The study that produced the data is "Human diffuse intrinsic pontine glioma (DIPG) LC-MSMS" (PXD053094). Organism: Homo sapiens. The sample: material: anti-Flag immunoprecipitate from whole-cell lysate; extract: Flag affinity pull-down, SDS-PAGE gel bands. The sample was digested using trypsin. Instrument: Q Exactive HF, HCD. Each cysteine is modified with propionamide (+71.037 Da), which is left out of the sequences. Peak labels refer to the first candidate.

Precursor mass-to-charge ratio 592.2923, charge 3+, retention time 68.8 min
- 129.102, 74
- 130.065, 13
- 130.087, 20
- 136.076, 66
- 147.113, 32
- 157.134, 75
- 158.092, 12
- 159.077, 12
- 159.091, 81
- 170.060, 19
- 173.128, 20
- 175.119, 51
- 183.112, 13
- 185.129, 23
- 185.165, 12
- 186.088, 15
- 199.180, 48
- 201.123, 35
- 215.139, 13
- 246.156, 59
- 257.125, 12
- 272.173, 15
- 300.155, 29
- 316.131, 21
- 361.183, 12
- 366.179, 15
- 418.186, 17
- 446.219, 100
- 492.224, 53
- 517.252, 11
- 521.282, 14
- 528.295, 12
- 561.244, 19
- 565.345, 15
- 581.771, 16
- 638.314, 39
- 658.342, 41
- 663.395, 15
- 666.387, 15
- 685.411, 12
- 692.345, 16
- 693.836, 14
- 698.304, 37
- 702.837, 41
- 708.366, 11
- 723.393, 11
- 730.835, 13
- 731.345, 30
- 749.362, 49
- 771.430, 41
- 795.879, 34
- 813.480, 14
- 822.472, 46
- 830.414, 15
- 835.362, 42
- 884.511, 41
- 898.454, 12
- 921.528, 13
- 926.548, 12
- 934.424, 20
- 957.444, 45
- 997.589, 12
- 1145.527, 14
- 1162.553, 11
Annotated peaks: y1 +R = 175.119; y3 +PC = 446.219; y4 +D = 561.244; y5 +H = 698.304; y6 +H = 835.362; y6++ = 418.186; y7 +V = 934.424; y8++ +V = 517.252; y9 +E = 1162.553; y9++ = 581.771; y10++ +I = 638.314; y11++ +E = 702.837; y12++ +W = 795.879; b2 +AL = 185.129; y1-NH3 = 158.092; y9-NH3 = 1145.527; y11-H2O++ = 693.836; a2 = 157.134; imm W = 159.091
Assignment: ALWEIEVVHHDPCR
Est. probability: 99%
Mods: only the fixed ones
Mass error: -3.9 ppm
Intensity explained: 37%
Backbone bonds with an ion: 11 of 13
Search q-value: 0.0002
Observed mass: 1773.855 Da
Order not fixed by the main ion series: A1-L2, P12-C13